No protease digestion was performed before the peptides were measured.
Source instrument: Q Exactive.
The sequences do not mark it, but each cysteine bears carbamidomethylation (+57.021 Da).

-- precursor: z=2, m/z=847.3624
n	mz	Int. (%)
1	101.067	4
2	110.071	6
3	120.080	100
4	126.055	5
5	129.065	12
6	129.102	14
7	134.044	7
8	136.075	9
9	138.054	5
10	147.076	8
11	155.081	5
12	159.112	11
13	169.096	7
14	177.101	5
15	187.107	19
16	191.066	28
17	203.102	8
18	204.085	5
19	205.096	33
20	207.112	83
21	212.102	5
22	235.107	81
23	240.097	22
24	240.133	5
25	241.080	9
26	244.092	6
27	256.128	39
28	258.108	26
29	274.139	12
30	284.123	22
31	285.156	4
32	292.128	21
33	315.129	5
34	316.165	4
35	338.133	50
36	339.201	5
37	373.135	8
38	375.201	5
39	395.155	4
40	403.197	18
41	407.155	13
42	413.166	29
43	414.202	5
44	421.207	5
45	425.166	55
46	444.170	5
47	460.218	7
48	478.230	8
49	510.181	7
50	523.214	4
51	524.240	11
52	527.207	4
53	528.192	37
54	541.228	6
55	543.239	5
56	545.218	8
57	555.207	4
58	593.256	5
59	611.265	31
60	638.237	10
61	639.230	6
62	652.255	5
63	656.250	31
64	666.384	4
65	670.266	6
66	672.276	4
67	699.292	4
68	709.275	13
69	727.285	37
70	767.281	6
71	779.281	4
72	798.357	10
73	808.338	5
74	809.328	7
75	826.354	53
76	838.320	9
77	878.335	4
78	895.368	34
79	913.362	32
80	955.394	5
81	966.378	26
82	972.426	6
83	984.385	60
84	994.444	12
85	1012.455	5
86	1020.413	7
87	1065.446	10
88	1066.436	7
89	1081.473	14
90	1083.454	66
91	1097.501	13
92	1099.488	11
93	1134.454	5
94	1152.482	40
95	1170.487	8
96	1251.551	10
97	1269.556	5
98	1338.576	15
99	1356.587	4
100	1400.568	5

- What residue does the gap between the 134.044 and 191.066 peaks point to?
  Gap: 57.022 | Match: glycine (G) | Residue mass: 57.021

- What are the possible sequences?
    EQPGEEDQAVSVSFGD | 99%

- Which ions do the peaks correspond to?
  120.080 imm F
134.044 y1
155.081 int(PG)
159.112 int(VS-CO)
169.096 int(VS-H2O)
177.101 int(FG-CO)
187.107 int(VS)
191.066 y2
205.096 int(FG)
207.112 int(SF-CO)
235.107 int(SF)
240.097 b2-H2O
241.080 b2-NH3
244.092 int(DQ)
256.128 int(SVS-H2O)
258.108 b2
274.139 int(SVS)
284.123 int(PGE)
292.128 int(SFG)
315.129 int(DQA)
338.133 y3
373.135 int(EDQ)
395.155 b4-NH3
407.155 y4-H2O
413.166 int(PGEE)
421.207 int(SVSF)
425.166 y4
444.170 int(EDQA)
523.214 b5-H2O
528.192 int(PGEED)
541.228 b5
593.256 y6-H2O
611.265 y6
652.255 b6-H2O
656.250 int(PGEEDQ)
670.266 b6
767.281 b7-H2O
966.378 b9-H2O
984.385 b9
1065.446 b10-H2O
1066.436 b10-NH3
1083.454 b10
1152.482 b11-H2O
1170.487 b11
1251.551 b12-H2O
1269.556 b12
1338.576 b13-H2O
1356.587 b13

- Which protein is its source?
  Alpha-defensin 6/12 (Defa6, P50704), residues 33 to 48 (shared; other genes: 9).

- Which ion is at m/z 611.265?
  The peak at m/z 611.265 is assigned to y6, which represents the last 6 residues (SVSFGD), charge 1+.